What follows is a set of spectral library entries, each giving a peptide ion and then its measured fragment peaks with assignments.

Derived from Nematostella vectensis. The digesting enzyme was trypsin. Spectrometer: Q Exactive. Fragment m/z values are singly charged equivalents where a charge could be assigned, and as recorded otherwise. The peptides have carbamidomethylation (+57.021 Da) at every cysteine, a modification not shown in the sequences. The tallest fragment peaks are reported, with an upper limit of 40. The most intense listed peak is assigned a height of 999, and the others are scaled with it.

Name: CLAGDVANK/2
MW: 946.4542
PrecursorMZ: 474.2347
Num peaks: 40
70.066 861
72.081 831 Imm-V
73.449 134
73.454 118
84.081 339 Imm-K-NH3
86.097 994 Imm-L/I
110.072 356
116.017 204
120.081 160
129.102 782 y1-H2O
130.087 166 y1-NH3
133.043 479 a1
136.076 578
147.113 246 y1
155.118 92
159.092 97
169.133 179
175.119 125
185.165 578
213.159 156
226.118 97
229.100 102
246.127 999 a2
246.181 99
249.159 112
261.155 148 y2
274.122 204 b2
292.119 120
301.187 177
324.129 84
332.192 85 y3
345.159 88 b3
423.198 187
440.224 91
583.228 208
603.313 177 y6
672.378 130
674.348 369 y7
733.370 143
734.374 170
P(correct): 0.99

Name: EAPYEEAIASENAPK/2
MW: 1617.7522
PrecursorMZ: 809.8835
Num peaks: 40
120.080 95
129.102 448 y1-H2O
136.076 118 Imm-Y
147.113 266 y1
169.097 87 int AP
173.092 239 a2
175.119 105
178.053 89
201.087 87 b2
210.025 80
233.128 778 int PY-CO
244.165 473 y2
261.123 603 int PY
278.112 120
280.129 114 b3-H2O
315.203 438 y3
390.165 621 int PYE
429.242 89 y4
461.201 74 b4
515.322 109
519.206 437 int PYEE
572.236 99 b5-H2O
590.244 480 b5
645.323 419 y6
700.846 77
703.326 124 int PYEEAI
710.856 75
716.357 830 y7
789.409 95
829.444 481 y8
888.479 371
900.478 603 y9
931.472 84
1029.524 673 y10
1096.591 99
1158.562 682 y11
1200.549 89
1321.611 113
1418.682 999 y13
1636.135 76
P(correct): 0.99

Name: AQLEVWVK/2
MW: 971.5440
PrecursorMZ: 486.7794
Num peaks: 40
70.066 165
72.081 354 Imm-V
84.045 64 Imm-E-H2O
84.081 103 Imm-K-NH3
86.097 999 Imm-L/I
87.056 50
89.071 292
102.055 66 Imm-E
104.053 47
110.072 245
115.087 52
120.081 151
129.102 164 y1-H2O
130.087 60 y1-NH3
136.076 168
143.118 81
147.113 152 y1
159.092 96 Imm-W
166.049 56
173.128 90
175.119 57
183.076 172 b2-NH3
183.149 47
185.165 54
197.128 117
199.181 233
200.103 273 b2
201.123 141
215.139 68 int LE-CO
231.170 50
243.133 66 int LE
246.181 57 y2
256.166 87
260.197 71
342.203 80 int LEV
432.262 60 y3
660.373 96 y5
745.381 132
773.455 131 y6
883.499 58 y7-H2O
P(correct): 0.99